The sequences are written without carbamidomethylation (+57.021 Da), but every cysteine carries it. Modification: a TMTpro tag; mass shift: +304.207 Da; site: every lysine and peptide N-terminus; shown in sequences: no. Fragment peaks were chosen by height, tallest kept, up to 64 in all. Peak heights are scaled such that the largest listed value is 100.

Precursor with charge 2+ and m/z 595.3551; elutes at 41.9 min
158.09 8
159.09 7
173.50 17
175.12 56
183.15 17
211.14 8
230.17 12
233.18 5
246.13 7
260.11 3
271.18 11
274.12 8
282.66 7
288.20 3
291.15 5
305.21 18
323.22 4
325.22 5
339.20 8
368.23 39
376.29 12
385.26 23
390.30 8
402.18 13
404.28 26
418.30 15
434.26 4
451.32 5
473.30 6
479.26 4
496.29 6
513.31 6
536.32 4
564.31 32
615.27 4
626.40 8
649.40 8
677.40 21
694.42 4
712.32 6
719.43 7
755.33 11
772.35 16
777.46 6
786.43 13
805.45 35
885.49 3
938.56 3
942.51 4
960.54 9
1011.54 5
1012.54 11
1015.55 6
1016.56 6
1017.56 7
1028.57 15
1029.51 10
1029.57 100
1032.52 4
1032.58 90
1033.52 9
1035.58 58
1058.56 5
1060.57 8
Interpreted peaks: 158.09 -> y1-NH3; 175.12 -> y1; 271.18 -> y2-NH3; 288.20 -> y2; 305.21 -> tag ion; 339.20 -> LQP internal; 368.23 -> y3-NH3; 376.29 -> a1; 385.26 -> y3; 402.18 -> CLQ internal; 404.28 -> b1; 496.29 -> y4-NH3; 513.31 -> y4; 536.32 -> a2; 564.31 -> b2; 626.40 -> y5; 649.40 -> a3; 677.40 -> b3; 777.46 -> a4; 786.43 -> y6; 805.45 -> b4
Peptide call: VCLQPIR
Confidence: 99%
Other candidates: none
Mods: only the fixed ones
Calculated monoisotopic mass: 1188.6974 Da
Precursor mass error: -1.4 ppm
Cleavages seen: 6 of 6
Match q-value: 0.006
Residues the ladder does not order: none

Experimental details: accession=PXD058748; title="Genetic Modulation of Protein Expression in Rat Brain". In terms of species, the sample is from Rattus norvegicus. Experimental condition: material: whole brain. Proteolysis: trypsin. MS2 spectra: HCD, acquired on Orbitrap Fusion.